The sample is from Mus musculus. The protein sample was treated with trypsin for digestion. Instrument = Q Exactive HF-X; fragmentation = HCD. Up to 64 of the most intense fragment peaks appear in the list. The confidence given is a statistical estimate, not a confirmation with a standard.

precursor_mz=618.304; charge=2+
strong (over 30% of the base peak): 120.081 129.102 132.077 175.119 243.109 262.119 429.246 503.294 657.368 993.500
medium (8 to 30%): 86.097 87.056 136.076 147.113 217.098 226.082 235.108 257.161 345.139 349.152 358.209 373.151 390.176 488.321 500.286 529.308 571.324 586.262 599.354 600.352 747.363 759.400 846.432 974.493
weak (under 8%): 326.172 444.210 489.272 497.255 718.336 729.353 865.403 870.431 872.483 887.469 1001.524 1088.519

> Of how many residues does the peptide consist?
12 residues.

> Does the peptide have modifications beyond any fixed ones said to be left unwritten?
Nope.

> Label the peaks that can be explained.
147.11 = y1, 429.25 = y4, 500.29 = y5, 571.32 = y6, 759.40 = y8, 887.47 = y9, 974.49 = y10, 1088.52 = y11, 262.12 = b2, 349.15 = b3, 129.10 = y1-H2O, 257.16 = y2-H2O, 870.43 = y9-NH3, 87.06 = imm N, 120.08 = imm F

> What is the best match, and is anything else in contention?
FNSQSTAAPGQK
Reliability: 0.99

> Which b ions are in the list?
b2 and b3.

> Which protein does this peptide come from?
Aurora kinase B (Aurkb, O70126), residues 45 to 56.

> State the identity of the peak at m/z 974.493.
m/z 974.493, ion y10, the last 10 residues (SQSTAAPGQK), charge 1+.